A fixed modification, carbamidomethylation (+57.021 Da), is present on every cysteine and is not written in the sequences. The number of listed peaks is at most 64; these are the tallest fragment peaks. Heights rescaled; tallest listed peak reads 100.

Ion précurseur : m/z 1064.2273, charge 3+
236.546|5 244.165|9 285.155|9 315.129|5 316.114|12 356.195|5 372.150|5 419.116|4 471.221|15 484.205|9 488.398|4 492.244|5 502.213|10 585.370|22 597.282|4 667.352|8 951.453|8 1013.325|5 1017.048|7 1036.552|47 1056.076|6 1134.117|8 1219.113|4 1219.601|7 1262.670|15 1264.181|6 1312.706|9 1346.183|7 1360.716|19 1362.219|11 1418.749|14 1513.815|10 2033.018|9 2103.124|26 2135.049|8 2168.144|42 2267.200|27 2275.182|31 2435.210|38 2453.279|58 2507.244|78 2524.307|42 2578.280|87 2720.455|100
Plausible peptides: {"VGQADPVAWVNVQDVVGQNDKWTVPLTVR": "90%"}
Modifications: none
Molecular formula: C143H224N40O43
Monoisotopic mass: 3189.6571 Da
Precursor error: +0.9 ppm
Intensity explained: 55%
Backbone bonds with an ion: 10 of 28
Labelled peaks:
585.370,y5+
1513.815,y13+
2168.144,y19+
2267.200,y20+
1134.117,y20++
2453.279,y21+
2524.307,y22+
1262.670,y22++
2720.455,y24+
1360.716,y24++
285.155,b3+
356.195,b4+
471.221,b5+
667.352,b7+
2507.244,b23+
1219.601,b12-NH3+
315.129,int(QAD)
372.150,int(GQAD)

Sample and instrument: Organism: Salmonella enterica subsp. enterica serovar Typhimurium str. 14028S. Experimental condition: strain: 14028s (NCTC 12023); genotype: wild type; material: whole cell lysate; treatment: growth temperature 20 °C; medium: LB medium. Cleavage enzyme: trypsin. The experiment used Q Exactive as its mass spectrometer.